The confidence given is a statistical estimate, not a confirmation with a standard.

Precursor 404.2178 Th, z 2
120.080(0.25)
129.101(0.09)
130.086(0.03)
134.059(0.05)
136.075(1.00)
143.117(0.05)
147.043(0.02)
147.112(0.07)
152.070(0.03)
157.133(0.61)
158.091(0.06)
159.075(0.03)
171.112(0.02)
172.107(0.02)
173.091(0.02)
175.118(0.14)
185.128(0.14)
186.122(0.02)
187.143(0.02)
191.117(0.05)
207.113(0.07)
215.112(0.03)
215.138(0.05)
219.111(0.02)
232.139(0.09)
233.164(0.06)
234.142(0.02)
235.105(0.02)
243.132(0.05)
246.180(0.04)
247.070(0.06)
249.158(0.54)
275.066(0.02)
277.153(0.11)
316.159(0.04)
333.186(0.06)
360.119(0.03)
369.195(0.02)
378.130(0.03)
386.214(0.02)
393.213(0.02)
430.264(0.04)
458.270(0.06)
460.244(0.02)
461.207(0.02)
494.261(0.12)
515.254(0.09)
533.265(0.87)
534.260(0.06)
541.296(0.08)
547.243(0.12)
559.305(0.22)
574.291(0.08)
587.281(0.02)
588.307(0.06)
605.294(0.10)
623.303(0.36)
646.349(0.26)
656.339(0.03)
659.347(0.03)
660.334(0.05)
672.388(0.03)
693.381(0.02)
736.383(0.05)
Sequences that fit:
#1 ALETM[Oxidation]VK	99%
Modified residues: oxidation on M5; Elemental formula: C34H62N8O12S; Monoisotopic mass: 806.4208 Da; Precursor mass error: +0.3 ppm; Explained intensity: 29%; Bond coverage: 6 of 6; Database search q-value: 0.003; Order not fixed by the main ion series: none
Peak labels:
129.101: y1-H2O
130.086: y1-NH3
147.112: y1
157.133: a2
185.128: b2
246.180: y2
360.119: int ETM[Oxidation]-H2O
378.130: int ETM[Oxidation]
393.213: y3
430.264: y4-CH4SO
494.261: y4
559.305: y5-CH4SO
605.294: y5-H2O
623.303: y5
672.388: y6-CH4SO
736.383: y6

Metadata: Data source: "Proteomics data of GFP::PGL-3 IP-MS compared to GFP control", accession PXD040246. The sample is from Caenorhabditis elegans. Experimental condition: material: embryos; treatment: heat stress (26 °C); extract: GFP-Trap immunoprecipitation. Peptides were produced with trypsin as the protease. Acquisition details: instrument Orbitrap Exploris 480, fragmentation HCD.